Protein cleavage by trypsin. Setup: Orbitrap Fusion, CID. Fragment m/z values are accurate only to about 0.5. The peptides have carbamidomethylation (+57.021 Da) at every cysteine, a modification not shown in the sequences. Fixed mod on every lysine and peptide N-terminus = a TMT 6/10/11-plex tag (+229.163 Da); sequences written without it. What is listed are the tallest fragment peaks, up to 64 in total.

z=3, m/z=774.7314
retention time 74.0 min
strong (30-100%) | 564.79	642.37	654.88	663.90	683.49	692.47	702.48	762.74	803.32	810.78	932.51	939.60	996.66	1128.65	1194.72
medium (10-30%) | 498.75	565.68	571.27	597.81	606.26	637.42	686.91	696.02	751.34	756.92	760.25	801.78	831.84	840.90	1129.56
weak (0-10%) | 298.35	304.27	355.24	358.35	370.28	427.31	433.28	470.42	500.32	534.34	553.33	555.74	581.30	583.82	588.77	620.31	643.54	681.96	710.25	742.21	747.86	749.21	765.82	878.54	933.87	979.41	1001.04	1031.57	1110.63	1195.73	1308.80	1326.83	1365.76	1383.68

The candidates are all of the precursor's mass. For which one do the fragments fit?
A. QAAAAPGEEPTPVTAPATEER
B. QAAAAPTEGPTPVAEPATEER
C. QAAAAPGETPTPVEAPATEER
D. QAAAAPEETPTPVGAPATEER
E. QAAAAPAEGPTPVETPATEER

E. Series b and y, matched ions: 9 for A, 12 for B, 10 for C, 11 for D and 23 for E.

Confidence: 0.99
Marked peaks: y2 at 304.27; y3 at 433.28; y4 at 534.34; y6 at 702.48; y7 at 803.32; y8 at 932.51; y9 at 1031.57; y10 at 1128.65; y10++ at 564.79; y12 at 1326.83; y12++ at 663.90; y13 at 1383.68; y13++ at 692.47; y14++ at 756.92; y16++ at 840.90; b1 at 358.35; b3 at 500.32; b4 at 571.27; b5 at 642.37; b8 at 939.60; b9 at 996.66; b11 at 1194.72; b11++ at 597.81; b13++ at 696.02; y10-H2O at 1110.63; y12-H2O at 1308.80; y13-H2O at 1365.76; b4-H2O at 553.33; b12-H2O++ at 637.42; b13-H2O++ at 686.91; b19-H2O++ at 1001.04; b5 M+1 at 643.54; y10 M+1 at 1129.56; b11 M+1 at 1195.73